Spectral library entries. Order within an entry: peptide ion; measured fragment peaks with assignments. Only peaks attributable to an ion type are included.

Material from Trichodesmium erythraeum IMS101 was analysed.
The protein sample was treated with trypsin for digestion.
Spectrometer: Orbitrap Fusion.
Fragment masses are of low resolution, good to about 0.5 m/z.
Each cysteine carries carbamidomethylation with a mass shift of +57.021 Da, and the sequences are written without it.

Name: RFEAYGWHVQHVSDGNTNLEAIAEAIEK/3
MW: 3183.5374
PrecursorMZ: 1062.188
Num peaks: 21
276.14 39 y2
433.21 40 b3
460.18 72 y4
524.23 34 b8(2+)
637.77 49 b10(2+) or y18(3+)
660.33 46 y6
706.29 53 b11(2+) or b6-H2O
755.81 44 b12(2+)
882.35 29 a7
910.37 38 b7
992.83 35 b17(2+)
1047.39 46 b8
1048.45 30 b8 iso1
1050.40 100 b18(2+)
1056.54 55 prec-H2O(3+)
1146.52 57 b9
1147.37 34 b9 iso1
1171.49 30 b20(2+)
1207.00 54 b21(2+)
1274.58 61 b10
1299.09 66 b23(2+)
Confidence: secure, 99%

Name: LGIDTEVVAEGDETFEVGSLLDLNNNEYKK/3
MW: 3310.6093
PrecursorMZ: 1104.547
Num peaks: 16
171.12 60 b2
275.23 44 y2
399.14 86 b4
438.17 42 y3
500.23 43 b5
567.25 41 y4
681.34 47 y5
909.37 60 y7
1022.50 80 y8
1023.45 44 y8 iso1
1137.47 100 y9
1143.41 46 y20(2+)
1199.49 52 b12
1250.54 69 y10
1507.66 70 y13
1508.73 58 y13 iso1
Confidence: secure, 98%

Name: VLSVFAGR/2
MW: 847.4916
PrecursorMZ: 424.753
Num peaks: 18
158.09 12 y1-NH3
175.09 15 y1
185.15 49 a2
213.06 11 b2
215.14 15 y2-NH3
282.18 12 b3-H2O
286.12 15 y3-NH3
303.17 5 y3
433.16 11 y4-NH3
450.29 36 y4
549.26 18 y5
618.34 4 y6-H2O
619.27 11 y6-NH3
636.31 100 y6
637.30 27 y6 iso1
731.37 4 y7-H2O
749.35 24 y7
750.36 9 y7 iso1
Confidence: secure, 99%

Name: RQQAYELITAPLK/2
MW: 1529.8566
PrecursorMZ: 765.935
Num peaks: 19
129.05 19 a1 or y1-H2O
147.04 22 y1
340.17 22 y3-NH3
357.19 100 y3
428.33 29 y4
484.24 25 b4
529.25 33 y5
748.27 19 a6
759.21 17 b6-NH3
776.34 50 b6
777.34 28 b6 iso1
889.37 87 b7
890.40 40 b7 iso1
974.52 24 a8
1002.40 44 b8
1103.60 31 b9
1104.51 24 b9 iso1
1174.49 61 b10
1175.55 53 b10 iso1
Confidence: secure, 99%

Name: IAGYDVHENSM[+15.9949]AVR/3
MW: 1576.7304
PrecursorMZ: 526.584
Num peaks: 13
136.18 45 imm. Y
157.08 97 a2 or y1-H2O
175.12 78 y1
185.06 46 b2
480.20 99 y8(2+)
491.27 32 b9-H2O(2+)
529.78 41 y9(2+)
534.71 39 b10-H2O(2+)
544.23 35 b10(2+)
693.34 63 y6
733.30 73 y13(2+)
822.35 100 y7
959.38 46 y8
Confidence: secure, 99%